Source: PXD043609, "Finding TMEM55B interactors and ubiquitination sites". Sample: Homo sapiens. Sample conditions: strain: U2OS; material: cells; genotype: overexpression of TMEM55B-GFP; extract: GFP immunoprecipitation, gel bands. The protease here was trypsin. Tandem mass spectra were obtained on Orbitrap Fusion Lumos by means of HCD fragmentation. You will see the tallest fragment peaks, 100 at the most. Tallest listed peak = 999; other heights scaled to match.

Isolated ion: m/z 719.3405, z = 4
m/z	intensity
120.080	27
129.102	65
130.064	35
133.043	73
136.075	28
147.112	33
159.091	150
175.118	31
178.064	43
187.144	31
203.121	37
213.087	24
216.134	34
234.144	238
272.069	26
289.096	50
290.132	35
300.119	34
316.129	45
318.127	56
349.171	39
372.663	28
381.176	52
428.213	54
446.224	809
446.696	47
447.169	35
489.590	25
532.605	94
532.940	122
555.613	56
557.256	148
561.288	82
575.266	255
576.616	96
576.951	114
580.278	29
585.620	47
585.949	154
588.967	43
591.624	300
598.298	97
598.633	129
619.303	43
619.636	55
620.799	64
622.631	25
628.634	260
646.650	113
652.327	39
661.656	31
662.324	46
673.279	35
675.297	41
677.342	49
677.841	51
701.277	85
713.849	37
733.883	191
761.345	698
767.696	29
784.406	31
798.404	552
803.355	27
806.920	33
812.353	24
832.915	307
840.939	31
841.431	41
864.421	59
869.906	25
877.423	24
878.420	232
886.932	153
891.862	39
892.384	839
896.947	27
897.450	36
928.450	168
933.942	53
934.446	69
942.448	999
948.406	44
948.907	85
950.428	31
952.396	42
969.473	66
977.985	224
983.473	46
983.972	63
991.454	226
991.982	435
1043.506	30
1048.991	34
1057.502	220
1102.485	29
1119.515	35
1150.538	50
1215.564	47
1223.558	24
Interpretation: (ac)-SKEERPGREEILEC(cam)QVMWEPDSK (0.95)
Mass error: +0.2 ppm; Matched intensity: 70%; Bond coverage: 13 of 22; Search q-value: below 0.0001; From protein: Acetoacetyl-CoA synthetase (AACS, Q86V21); Position in protein: 2-24; Protein's organism: Homo sapiens; Neutral mass: 2873.333 Da
Peaks accounted for:
942.448 b15^2+
892.384 y7
446.224 y4
761.345 y6
798.404 b13^2+
991.982 b16^2+
628.634 b15^3+
575.266 y5
234.144 y2
878.420 b14^2+
991.454 y8
1057.502 b17^2+
733.883 b12^2+
585.949 b14^3+
159.091 imm W
557.256 y5-H2O
532.940 b13^3+ M+1
532.605 b13^3+
133.043 imm C(cam)
934.446 b15-NH3^2+ M+1
129.102 y1-H2O
620.799 b10^2+
983.972 b16-NH3^2+ M+1
318.127 internal MW
428.213 y4-H2O
933.942 b15-NH3^2+
381.176 y6^2+
677.841 b11^2+ M+1
289.096 internal C(cam)Q
1150.538 b18^2+
677.342 b11^2+
446.696 y7^2+
983.473 b16-NH3^2+
316.129 internal WE
349.171 y3
1119.515 y9
447.169 internal MWE
290.132 internal MW-CO
216.134 y2-H2O
1048.991 b17-NH3^2+
300.119 internal PDS
147.112 y1
661.656 b16^3+
1102.485 y9-NH3
372.663 y6-NH3^2+
489.590 b12^3+
869.906 b14-NH3^2+
213.087 internal PD
1223.558 b10-NH3